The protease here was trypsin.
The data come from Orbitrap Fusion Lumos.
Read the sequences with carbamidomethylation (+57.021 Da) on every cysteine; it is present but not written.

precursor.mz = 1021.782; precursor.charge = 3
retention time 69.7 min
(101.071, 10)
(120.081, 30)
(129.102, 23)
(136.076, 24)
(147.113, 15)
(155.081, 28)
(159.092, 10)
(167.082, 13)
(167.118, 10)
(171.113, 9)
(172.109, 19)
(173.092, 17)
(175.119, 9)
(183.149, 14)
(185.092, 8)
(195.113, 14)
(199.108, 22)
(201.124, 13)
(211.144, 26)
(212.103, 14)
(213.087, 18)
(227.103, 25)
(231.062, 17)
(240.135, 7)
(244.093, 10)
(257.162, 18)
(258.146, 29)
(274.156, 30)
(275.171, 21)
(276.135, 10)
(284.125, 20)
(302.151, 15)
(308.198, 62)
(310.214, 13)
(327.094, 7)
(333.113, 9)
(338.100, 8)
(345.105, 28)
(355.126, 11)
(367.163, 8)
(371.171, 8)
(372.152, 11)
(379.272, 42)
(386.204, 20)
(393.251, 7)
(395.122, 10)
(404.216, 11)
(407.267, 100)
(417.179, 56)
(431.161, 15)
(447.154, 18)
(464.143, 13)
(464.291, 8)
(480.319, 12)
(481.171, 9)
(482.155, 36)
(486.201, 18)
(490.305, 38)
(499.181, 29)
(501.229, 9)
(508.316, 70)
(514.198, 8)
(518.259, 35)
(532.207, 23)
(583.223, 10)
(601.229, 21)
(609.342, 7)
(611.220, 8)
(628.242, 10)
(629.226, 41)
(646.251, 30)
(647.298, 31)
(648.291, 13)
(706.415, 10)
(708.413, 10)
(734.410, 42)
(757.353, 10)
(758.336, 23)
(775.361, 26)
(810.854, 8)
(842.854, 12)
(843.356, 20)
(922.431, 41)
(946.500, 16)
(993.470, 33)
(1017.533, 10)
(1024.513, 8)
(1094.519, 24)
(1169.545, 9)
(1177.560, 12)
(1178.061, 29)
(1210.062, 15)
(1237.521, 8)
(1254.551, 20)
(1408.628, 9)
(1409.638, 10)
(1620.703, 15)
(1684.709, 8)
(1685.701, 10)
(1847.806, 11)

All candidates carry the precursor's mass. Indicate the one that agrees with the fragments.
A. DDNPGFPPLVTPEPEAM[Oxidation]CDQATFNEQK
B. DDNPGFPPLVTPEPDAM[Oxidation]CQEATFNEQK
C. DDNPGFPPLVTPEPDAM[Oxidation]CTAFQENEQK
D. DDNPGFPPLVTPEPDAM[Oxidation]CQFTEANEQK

C. Matched b and y ions stand at 10 for A, 12 for B, 16 for C and 12 for D.

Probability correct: 99%
Marked peaks: y1 +K at 147.113 | y2 +Q at 275.171 | y3 +E at 404.216 | y4 +N at 518.259 | y5 +E at 647.298 | y6 +Q at 775.361 | y7 +F at 922.431 | y8 +A at 993.470 | y9 +T at 1094.519 | y10 +C at 1254.551 | y14 at 1684.709 | y14^2+ at 842.854 | b2 +DD at 231.062 | b3 +N at 345.105 | b5 +PG at 499.181 | b6 +F at 646.251 | y1-H2O at 129.102 | y2-H2O at 257.162 | y2-NH3 at 258.146 | y3-H2O at 386.204 | y4-NH3 at 501.229 | y6-H2O at 757.353 | y6-NH3 at 758.336 | y10-NH3 at 1237.521 | y14-CH4SO at 1620.703 | y14-CH4SO^2+ at 810.854 | y25-NH3^2+ at 1408.628 | b3-H2O at 327.094 | b5-H2O at 481.171 | b5-NH3 at 482.155 | b6-H2O at 628.242 | b6-NH3 at 629.226 | internal PDA at 284.125 | internal PGF at 302.151 | internal PPL at 308.198 | internal PLV at 310.214 | internal QEN at 372.152 | internal PPLV at 407.267 | internal PDAM[Oxidation] at 431.161 | internal PPLVT at 508.316 | internal PGFPPL at 609.342 | imm Q at 101.071 | imm F at 120.081 | y14^2+ isotope at 843.356 | y14 isotope at 1685.701